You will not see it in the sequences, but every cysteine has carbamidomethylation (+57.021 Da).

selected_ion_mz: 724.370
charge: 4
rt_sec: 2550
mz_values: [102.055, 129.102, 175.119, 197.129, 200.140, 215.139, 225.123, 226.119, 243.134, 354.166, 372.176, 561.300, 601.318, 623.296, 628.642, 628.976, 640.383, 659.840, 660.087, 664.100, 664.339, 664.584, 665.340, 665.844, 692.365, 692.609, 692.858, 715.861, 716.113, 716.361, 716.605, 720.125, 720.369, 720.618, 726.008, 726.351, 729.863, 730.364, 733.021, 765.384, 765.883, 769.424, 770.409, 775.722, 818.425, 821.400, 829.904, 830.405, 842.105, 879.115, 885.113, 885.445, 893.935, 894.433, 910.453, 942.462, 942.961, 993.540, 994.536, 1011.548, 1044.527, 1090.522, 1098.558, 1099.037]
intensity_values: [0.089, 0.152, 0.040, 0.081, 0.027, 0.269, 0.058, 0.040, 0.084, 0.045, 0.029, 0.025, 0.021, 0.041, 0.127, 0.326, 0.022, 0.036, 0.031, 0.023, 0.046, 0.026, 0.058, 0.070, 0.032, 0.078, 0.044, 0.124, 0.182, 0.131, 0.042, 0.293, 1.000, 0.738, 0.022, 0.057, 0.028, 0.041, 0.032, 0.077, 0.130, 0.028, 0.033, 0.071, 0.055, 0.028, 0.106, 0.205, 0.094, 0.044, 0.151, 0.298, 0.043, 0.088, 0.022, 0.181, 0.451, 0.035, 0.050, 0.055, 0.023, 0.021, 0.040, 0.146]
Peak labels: {"175.119": "y1+", "561.300": "y5+", "1044.527": "y10+", "665.340": "y12++", "729.863": "y13++", "765.384": "y14++", "829.904": "y15++", "893.935": "y16++", "942.462": "y17++", "628.642": "y17+++", "243.134": "b2+", "372.176": "b3+", "1011.548": "b9+", "225.123": "b2-H2O+", "354.166": "b3-H2O+", "993.540": "b9-H2O+", "102.055": "a1+", "215.139": "a2+", "665.844": "y12++ isotope", "730.364": "y13++ isotope", "765.883": "y14++ isotope", "830.405": "y15++ isotope", "894.433": "y16++ isotope"}
Best hit: ELEAKKPSQPQEAEERPSEGIGETVR
Estimated confidence: 90%
Matched intensity: 27% | Bond coverage: 11 of 25 | Order taken from the database: E1-L2, A4-Q9, E15-R16, P17-I21, G22-V25

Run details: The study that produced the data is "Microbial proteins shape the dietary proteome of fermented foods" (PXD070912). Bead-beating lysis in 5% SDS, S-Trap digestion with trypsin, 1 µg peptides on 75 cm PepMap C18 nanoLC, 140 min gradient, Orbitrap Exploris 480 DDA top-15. Sample conditions: material: tempeh; extract: SDS lysate, S-Trap tryptic peptides. Digestion enzyme: trypsin. Which instrument and fragmentation? Orbitrap Exploris 480 and HCD.